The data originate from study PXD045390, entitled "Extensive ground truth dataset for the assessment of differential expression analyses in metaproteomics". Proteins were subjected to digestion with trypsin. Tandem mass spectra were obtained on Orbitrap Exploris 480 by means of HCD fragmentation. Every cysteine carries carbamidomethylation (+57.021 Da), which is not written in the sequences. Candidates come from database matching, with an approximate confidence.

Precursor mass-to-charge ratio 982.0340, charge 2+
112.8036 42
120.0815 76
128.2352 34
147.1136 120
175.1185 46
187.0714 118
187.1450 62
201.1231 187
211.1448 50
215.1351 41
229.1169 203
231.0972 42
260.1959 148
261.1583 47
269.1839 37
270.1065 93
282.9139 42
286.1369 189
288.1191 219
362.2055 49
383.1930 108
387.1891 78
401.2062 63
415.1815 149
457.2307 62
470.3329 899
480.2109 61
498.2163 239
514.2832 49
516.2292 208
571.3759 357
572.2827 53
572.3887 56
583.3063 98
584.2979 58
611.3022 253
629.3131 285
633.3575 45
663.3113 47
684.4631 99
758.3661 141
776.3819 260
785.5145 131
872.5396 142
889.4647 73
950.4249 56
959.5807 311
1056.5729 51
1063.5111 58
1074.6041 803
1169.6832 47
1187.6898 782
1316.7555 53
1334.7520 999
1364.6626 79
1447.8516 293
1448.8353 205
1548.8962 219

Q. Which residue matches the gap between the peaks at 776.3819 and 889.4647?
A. The interval measures 113.0828 and matches leucine or isoleucine (L/I), residue mass 113.0841.

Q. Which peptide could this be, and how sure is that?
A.
1. DLGETLFLDSSTLTPLLK | 99%

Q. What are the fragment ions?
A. y1 +K 147.11 | y2 +L 260.20 | y4 +PL 470.33 | y5 +T 571.38 | y6 +L 684.46 | y7 +T 785.51 | y8 +S 872.54 | y9 +S 959.58 | y10 +D 1074.60 | y11 +L 1187.69 | y12 +F 1334.75 | y13 +L 1447.85 | y14 +T 1548.90 | b2 +DL 229.12 | b3 +G 286.14 | b4 +E 415.18 | b5 +T 516.23 | b6 +L 629.31 | b7 +F 776.38 | b8 +L 889.46 | y11-H2O 1169.68 | y12-H2O 1316.76 | b5-H2O 498.22 | b6-H2O 611.30 | b7-H2O 758.37 | a2 201.12 | a4 387.19 | int GE 187.07 | int PL 211.14 | int ET 231.10 | int LF 261.16 | int GET-H2O 270.11 | int GET 288.12 | int TLF 362.21 | imm F 120.08

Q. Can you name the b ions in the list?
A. b2, b3, b4, b5, b6, b7 and b8.

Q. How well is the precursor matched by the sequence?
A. Calculated m/z: 982.0353; error: -1.4 ppm.

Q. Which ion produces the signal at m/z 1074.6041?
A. m/z 1074.6041 represents y10, namely the last 10 residues (DSSTLTPLLK), charge 1+.

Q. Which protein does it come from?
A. MarR family transcriptional regulator (RL3196, Q1MEE3, Rhizobium johnstonii), residues 100 to 117; the same sequence is also encoded elsewhere (other genes: 10).